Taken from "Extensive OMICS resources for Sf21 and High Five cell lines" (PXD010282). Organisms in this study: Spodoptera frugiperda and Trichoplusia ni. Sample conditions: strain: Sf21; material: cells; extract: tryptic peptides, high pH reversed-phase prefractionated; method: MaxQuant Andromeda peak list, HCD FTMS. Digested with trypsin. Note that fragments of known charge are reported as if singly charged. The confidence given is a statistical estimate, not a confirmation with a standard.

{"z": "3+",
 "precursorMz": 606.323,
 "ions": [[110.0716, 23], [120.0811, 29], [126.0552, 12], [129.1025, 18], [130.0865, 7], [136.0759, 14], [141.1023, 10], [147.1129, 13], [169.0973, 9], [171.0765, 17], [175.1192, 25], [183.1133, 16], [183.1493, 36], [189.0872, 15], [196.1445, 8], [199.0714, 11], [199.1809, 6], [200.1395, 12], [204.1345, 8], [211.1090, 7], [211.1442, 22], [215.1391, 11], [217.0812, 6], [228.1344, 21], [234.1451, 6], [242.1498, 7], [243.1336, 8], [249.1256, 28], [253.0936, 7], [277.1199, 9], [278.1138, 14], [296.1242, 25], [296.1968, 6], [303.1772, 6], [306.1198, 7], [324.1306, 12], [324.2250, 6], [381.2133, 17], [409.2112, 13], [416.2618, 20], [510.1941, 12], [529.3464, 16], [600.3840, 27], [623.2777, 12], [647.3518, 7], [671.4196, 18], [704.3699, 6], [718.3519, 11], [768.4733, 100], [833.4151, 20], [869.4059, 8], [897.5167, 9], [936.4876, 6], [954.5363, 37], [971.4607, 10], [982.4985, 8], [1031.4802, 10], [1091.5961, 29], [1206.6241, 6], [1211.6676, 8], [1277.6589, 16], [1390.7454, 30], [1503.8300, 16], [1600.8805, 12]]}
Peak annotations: 175.12: y1 +R | 303.18: y2 +Q | 416.26: y3 +L | 529.35: y4 +I | 600.38: y5 +A | 671.42: y6 +A | 768.47: y7 +P | 897.52: y8 +E | 954.54: y9 +G | 1091.60: y10 +H | 1206.62: y11 +D | 1277.66: y12 +A | 1390.75: y13 +L | 1503.83: y14 +L | 1600.88: y15 +P | 217.08: b2 +ES | 199.07: b2-H2O | 296.12: b3-H2O | 409.21: b4-H2O | 1031.48: b10-H2O | 189.09: a2 | 141.10: int. PA-CO | 169.10: int. PA | 183.15: int. PL-CO | 211.14: int. PL | 242.15: int. LQ | 253.09: int. DH | 324.13: int. ADH | 647.35: int. PLLADH | 110.07: immonium H
Peptide call: ESPLLADHGEPAAILQR
How sure: 0.99
Other candidates: -
Mods: none
Share of listed intensity explained: 59%
Precursor neutral mass: 1815.947 Da